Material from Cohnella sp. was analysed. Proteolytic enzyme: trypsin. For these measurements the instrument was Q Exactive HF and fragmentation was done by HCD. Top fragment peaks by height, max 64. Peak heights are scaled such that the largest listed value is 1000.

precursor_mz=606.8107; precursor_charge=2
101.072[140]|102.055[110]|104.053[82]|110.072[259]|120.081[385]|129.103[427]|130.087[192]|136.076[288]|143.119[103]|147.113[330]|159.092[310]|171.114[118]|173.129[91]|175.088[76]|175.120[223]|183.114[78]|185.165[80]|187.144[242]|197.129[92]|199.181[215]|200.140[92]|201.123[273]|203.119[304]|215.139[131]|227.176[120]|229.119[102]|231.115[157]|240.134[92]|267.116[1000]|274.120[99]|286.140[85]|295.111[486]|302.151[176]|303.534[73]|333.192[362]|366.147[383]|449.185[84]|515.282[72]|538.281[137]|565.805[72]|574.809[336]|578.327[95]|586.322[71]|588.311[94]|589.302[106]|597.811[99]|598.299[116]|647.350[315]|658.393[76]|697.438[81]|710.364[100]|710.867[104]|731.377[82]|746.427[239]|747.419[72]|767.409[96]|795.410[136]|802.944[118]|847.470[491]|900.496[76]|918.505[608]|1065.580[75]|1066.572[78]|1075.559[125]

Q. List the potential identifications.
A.
1. M[Oxidation]FATVSNIWK (confidence 99%)

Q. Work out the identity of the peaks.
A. 104.053 (imm M) | 120.081 (imm F) | 129.103 (y1-H2O) | 130.087 (y1-NH3) | 147.113 (y1) | 159.092 (imm W) | 173.129 (TV-CO internal) | 183.114 (TV-H2O internal) | 201.123 (TV internal) | 231.115 (b2-CH4SO) | 267.116 (a2) | 295.111 (b2) | 302.151 (b3-CH4SO) | 333.192 (y2) | 366.147 (b3) | 449.185 (b4-H2O) | 574.809 (prec-CH4SO++) | 589.302 (b6-CH4SO) | 597.811 (prec-H2O++) | 598.299 (prec-NH3++) | 647.350 (y5) | 746.427 (y6) | 847.470 (y7) | 900.496 (y8-H2O) | 918.505 (y8) | 1065.580 (y9)

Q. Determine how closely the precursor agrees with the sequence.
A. The theoretical value, m/z 606.8077, yields a relative error of +4.9 ppm.

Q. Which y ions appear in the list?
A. y1, y2, y5, y6, y7, y8 and y9.

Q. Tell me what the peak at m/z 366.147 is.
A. Ion b3 is the peak at m/z 366.147: the first 3 residues (MFA), charge 1+.